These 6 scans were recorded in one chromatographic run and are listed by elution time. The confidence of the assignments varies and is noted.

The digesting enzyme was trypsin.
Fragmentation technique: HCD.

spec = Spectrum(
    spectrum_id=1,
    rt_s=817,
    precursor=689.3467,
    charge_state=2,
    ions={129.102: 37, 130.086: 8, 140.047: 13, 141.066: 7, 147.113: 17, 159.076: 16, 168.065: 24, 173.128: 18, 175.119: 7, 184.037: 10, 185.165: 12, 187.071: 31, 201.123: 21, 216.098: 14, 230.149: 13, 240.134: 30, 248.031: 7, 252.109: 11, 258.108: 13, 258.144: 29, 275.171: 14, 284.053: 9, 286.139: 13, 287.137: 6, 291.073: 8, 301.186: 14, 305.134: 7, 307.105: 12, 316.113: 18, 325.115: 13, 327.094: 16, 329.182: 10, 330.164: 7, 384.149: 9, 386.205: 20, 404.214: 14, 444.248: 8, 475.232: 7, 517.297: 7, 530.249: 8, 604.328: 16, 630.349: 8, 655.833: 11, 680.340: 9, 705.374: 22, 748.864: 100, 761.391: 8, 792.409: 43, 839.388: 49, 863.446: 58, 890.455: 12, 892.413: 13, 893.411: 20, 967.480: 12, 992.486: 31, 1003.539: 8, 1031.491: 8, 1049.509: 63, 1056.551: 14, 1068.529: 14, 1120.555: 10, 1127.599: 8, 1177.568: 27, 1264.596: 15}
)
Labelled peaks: 129.102 y1-H2O, 130.086 y1-NH3, 141.066 int AS-H2O, 147.113 y1, 159.076 int AS, 173.128 a2, 187.071 int GE, 201.123 b2, 216.098 int SGA, 230.149 a3, 240.134 b3-H2O, 258.108 int EQ, 258.144 b3, 275.171 y2, 301.186 a4, 329.182 b4, 330.164 int SIE, 386.205 b5, 404.214 y3, 517.297 y4, 604.328 y5, 680.340 p-H2O(2+), 705.374 y6, 792.409 y7, 863.446 y8, 992.486 y9, 1031.491 y10-H2O, 1049.509 y10, 1120.555 y11, 1177.568 y12, 1264.596 y13
Best candidate: LSGAGEASTSIEQK, 75%

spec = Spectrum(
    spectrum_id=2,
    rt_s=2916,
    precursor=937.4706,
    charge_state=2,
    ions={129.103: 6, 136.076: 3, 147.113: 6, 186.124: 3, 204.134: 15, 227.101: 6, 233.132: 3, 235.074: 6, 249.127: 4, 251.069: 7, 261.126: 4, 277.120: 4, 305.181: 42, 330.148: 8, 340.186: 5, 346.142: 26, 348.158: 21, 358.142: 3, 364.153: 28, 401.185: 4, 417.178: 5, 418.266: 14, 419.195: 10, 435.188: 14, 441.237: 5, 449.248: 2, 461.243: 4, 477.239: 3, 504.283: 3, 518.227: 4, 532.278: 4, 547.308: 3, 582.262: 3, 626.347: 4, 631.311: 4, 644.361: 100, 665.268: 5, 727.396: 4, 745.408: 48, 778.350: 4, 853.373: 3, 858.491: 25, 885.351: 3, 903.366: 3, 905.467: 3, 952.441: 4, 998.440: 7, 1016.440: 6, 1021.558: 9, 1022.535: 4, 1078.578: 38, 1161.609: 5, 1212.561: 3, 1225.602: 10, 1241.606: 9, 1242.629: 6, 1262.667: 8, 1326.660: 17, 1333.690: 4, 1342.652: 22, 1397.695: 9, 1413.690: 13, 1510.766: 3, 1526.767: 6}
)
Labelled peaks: 129.103 y1-H2O, 136.076 immonium Y, 147.113 y1, 186.124 y2-H2O, 204.134 y2, 227.101 int PE, 249.127 int M[+31.9898]L-CO, 251.069 int SM[+31.9898], 277.120 int M[+31.9898]L, 305.181 y3, 340.186 int PEI, 346.142 b3-H2O, 348.158 int M[+31.9898]LA, 364.153 b3, 418.266 y4, 435.188 int SM[+31.9898]LA, 441.237 int ITPE, 477.239 b4, 547.308 y5, 626.347 y6-H2O, 631.311 b6-H2O, 644.361 y6, 727.396 y7-H2O, 745.408 y7, 778.350 b7-H2O, 853.373 b8, 858.491 y8, 905.467 p-CH4SO(2+), 952.441 b9-CH4SO, 998.440 b9-H2O, 1016.440 b9, 1021.558 y9, 1078.578 y10, 1161.609 y11-CH4SO, 1212.561 b11-H2O, 1225.602 y11, 1262.667 y12-CH4SO, 1326.660 y12, 1333.690 y13-CH4SO, 1397.695 y13, 1510.766 y14
Best candidate: ISM[+31.9898]LATM[+15.9949]GYITPEITGK, 90%

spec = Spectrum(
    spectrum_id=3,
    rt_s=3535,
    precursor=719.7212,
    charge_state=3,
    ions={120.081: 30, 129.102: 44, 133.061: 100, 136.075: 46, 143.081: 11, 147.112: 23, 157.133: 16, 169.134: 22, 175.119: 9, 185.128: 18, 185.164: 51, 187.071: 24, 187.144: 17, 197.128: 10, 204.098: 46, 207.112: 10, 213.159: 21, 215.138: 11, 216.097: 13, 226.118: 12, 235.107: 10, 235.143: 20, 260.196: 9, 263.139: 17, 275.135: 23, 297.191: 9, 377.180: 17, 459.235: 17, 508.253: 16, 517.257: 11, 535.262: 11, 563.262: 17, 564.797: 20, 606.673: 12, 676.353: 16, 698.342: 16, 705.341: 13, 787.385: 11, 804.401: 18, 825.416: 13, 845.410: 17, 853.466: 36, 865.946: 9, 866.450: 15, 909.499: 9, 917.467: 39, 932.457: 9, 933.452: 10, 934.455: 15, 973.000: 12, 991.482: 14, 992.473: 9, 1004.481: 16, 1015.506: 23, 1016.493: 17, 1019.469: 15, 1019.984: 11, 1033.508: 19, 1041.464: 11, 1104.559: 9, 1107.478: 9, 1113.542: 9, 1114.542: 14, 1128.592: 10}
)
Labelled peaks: 120.081 immonium F, 129.102 y1-H2O, 147.112 y1, 185.164 a2, 213.159 b2, 260.196 y2, 934.455 y8, 991.482 y9, 1104.559 y10
Best candidate: LVEKPQPIM[+15.9949]LGPNDFSNIK via the M+1 peak, 80%

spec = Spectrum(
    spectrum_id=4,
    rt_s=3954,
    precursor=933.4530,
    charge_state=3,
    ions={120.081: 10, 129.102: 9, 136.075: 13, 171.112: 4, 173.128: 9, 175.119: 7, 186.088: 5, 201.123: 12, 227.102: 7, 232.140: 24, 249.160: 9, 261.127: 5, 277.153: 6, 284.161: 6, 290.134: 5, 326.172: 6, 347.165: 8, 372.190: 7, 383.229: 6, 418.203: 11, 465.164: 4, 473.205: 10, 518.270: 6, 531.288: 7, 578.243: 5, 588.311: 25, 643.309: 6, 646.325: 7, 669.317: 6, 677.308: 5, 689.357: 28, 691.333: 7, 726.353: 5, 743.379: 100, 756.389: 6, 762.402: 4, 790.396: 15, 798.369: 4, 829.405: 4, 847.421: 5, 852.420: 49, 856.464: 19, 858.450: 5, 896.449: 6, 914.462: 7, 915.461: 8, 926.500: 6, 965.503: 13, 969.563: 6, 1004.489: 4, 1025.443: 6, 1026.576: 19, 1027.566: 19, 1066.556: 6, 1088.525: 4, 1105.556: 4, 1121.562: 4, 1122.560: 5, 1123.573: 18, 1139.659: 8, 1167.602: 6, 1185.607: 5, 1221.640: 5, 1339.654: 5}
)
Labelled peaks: 136.075 immonium Y, 171.112 int GL, 173.128 int SI-CO, 175.119 y1, 201.123 int SI, 232.140 y2, 249.160 a2, 277.153 b2, 347.165 y3, 418.203 y4, 465.164 int YEGD, 531.288 y5, 578.243 b5, 588.311 y6, 689.357 y7, 691.333 b6, 762.402 a7, 790.396 b7, 829.405 b8-H2O, 847.421 b8, 852.420 y8, 965.503 y9, 1004.489 y21(2+), 1066.556 y10, 1088.525 b11, 1105.556 y11-H2O, 1123.573 y11, 1339.654 y13
Best candidate: LYEGDLVGPGSIAADSEGTLYTGLADGR via the M+1 peak, 99%

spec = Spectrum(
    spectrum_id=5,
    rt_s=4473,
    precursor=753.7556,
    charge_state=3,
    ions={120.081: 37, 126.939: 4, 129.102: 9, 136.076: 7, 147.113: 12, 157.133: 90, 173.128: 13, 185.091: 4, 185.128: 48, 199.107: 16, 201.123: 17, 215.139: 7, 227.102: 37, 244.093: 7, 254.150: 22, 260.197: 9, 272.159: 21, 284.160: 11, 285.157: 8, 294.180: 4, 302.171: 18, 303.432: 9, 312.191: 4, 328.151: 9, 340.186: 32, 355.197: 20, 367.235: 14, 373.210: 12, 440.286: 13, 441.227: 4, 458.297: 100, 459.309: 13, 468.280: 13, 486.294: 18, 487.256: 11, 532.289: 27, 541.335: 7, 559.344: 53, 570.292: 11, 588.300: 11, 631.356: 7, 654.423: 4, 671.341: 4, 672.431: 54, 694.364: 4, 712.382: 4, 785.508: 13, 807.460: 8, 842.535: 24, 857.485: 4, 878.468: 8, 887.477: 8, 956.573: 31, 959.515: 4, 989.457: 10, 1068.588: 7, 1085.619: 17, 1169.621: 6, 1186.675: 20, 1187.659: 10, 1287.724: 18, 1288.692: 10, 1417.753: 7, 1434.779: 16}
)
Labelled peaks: 120.081 immonium F, 129.102 y1-H2O, 147.113 y1, 157.133 a2, 173.128 int IS-CO, 185.128 b2, 199.107 int TP, 201.123 int IS, 215.139 int LT, 227.102 int PE, 244.093 int EN, 254.150 b3-H2O, 260.197 y2, 272.159 b3, 284.160 int SLT-H2O, 285.157 int NGL, 294.180 int LTP-H2O, 302.171 int SLT, 312.191 int LTP, 328.151 int TPE, 340.186 int PEI, 367.235 b4-H2O, 440.286 y4-H2O, 458.297 y4, 468.280 b5-H2O, 486.294 b5, 487.256 int PEIF, 541.335 y5-H2O, 559.344 y5, 588.300 int PEIFT, 654.423 y6-H2O, 672.431 y6, 694.364 b7-H2O, 712.382 b7, 785.508 y7, 807.460 b8-H2O, 842.535 y8, 956.573 y9, 1068.588 y10-NH3, 1085.619 y10
Best candidate: AISLTPEIFTVENGLLTPTLK via the M+2 peak, 85%

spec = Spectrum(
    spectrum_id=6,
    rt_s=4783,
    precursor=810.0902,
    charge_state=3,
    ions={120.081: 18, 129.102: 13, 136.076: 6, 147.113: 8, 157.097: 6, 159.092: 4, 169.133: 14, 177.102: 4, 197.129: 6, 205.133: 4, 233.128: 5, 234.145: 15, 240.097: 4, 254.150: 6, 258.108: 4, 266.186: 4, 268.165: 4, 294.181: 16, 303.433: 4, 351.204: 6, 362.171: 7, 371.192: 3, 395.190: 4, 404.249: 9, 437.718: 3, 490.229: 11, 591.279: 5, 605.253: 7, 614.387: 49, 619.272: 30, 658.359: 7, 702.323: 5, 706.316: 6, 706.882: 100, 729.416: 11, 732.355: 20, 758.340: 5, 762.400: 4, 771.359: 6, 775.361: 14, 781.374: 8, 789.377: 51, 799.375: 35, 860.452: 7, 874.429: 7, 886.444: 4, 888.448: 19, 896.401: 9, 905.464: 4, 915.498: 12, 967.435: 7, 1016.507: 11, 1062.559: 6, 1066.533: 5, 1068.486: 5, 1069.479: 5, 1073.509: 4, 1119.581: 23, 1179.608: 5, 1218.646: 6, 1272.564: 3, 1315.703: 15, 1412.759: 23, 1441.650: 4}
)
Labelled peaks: 120.081 immonium F, 129.102 y1-H2O, 147.113 y1, 157.097 int GV, 159.092 immonium W, 169.133 int PV-CO, 197.129 int PV, 234.145 y2, 240.097 int QE-H2O, 254.150 int PVG, 258.108 int QE, 268.165 int PLG, 294.181 int PPV, 351.204 int PPVG, 362.171 b3, 371.192 int QEL, 404.249 y4, 490.229 b4, 591.279 a5, 614.387 y6, 619.272 b5, 658.359 y12(2+), 702.323 int PVGFWD, 706.882 y13(2+), 729.416 y7, 732.355 b6, 762.400 y14-NH3(2+), 771.359 b7-H2O, 789.377 b7, 860.452 a8, 888.448 b8, 915.498 y8, 1016.507 b9, 1062.559 y9, 1119.581 y10, 1218.646 y11, 1315.703 y12, 1412.759 y13
Best candidate: AFE[+14.0157]QELGVQPPVGFWDPLGLSK, 50%